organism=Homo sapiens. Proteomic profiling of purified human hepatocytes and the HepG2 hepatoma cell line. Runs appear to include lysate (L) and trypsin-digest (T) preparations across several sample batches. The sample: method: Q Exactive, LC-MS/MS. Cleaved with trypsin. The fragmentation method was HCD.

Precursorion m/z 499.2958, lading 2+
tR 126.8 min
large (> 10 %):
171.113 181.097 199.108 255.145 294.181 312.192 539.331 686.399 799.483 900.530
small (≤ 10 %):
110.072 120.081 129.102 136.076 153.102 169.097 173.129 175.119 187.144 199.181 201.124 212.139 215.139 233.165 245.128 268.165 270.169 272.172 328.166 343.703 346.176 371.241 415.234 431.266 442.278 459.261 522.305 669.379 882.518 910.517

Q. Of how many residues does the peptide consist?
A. Residue count: 9.

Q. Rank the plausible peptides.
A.
- PTLFPAVPR [0.99]

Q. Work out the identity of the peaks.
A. 175.119 = y1, 272.172 = y2, 371.241 = y3, 442.278 = y4, 539.331 = y5, 270.169 = y5++, 686.399 = y6, 343.703 = y6++, 799.483 = y7, 900.530 = y8, 199.108 = b2, 312.192 = b3, 459.261 = b4, 255.145 = y2-NH3, 522.305 = y5-NH3, 669.379 = y6-NH3, 882.518 = y8-H2O, 181.097 = b2-H2O, 294.181 = b3-H2O, 171.113 = a2, 431.266 = a4, 169.097 = int. PA, 187.144 = int. TL-CO, 215.139 = int. TL, 245.128 = int. FP, 268.165 = int. PAV, 415.234 = int. FPAV, 120.081 = Imm-F